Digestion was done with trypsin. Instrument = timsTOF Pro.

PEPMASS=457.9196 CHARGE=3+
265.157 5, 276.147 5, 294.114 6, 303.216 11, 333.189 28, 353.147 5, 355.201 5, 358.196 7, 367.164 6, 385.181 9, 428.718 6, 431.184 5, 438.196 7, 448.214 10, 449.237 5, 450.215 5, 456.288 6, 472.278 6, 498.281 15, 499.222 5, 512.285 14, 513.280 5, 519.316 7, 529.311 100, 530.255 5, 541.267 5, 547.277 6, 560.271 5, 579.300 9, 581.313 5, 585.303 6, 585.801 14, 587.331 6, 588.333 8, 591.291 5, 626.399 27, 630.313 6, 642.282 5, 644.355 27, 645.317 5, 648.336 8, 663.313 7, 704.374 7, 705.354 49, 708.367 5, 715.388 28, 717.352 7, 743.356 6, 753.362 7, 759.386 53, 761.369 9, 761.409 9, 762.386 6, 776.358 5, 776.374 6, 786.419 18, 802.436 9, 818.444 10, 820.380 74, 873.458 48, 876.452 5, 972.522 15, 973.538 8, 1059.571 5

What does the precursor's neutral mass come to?
1370.737 Da, i.e. (m/z − 1.00728) × 3.

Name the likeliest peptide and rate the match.
- AIQSVSAWPEKR	high, 99%

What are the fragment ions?
303.216 is y2; 529.311 is y4; 265.157 is y4++; 715.388 is y5; 358.196 is y5++; 786.419 is y6; 873.458 is y7; 972.522 is y8; 1059.571 is y9; 512.285 is y4-NH3; 428.718 is y7-NH3++; 585.303 is y10-H2O++; 585.801 is y10-NH3++